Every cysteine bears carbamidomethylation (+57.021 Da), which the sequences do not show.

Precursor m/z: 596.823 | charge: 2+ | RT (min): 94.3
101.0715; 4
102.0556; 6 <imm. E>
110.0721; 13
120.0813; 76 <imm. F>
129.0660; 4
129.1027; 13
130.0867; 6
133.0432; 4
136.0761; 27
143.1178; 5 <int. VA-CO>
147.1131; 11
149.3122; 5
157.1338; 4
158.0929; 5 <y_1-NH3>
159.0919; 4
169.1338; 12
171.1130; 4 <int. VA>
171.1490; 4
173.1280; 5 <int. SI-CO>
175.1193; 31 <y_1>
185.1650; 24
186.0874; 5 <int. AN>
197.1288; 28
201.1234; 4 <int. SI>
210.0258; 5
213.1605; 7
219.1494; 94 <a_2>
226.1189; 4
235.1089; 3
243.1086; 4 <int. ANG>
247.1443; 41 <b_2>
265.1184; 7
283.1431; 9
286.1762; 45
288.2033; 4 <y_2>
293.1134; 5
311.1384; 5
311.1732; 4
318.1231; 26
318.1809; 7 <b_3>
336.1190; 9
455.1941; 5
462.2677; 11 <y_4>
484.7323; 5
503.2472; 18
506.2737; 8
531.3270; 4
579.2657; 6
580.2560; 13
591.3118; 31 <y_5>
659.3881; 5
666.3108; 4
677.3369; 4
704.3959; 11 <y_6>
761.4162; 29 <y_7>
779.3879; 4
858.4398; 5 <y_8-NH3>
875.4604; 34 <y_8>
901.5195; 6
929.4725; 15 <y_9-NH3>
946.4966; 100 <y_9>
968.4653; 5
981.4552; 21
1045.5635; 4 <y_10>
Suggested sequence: FVANGIESSIR
Estimated confidence: 0.99
Modified residues: none; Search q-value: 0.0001; Taxon: Homo sapiens; Precursor neutral mass: 1191.631 Da; Residues whose order the peaks leave open: none

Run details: The biological material was derived from Homo sapiens. Conditions of this sample: run type: pooled QC; method: Q Exactive HF-X, label-free data-dependent acquisition, unfractionated. Enzymatic digestion was performed using trypsin. Fragmentation = HCD.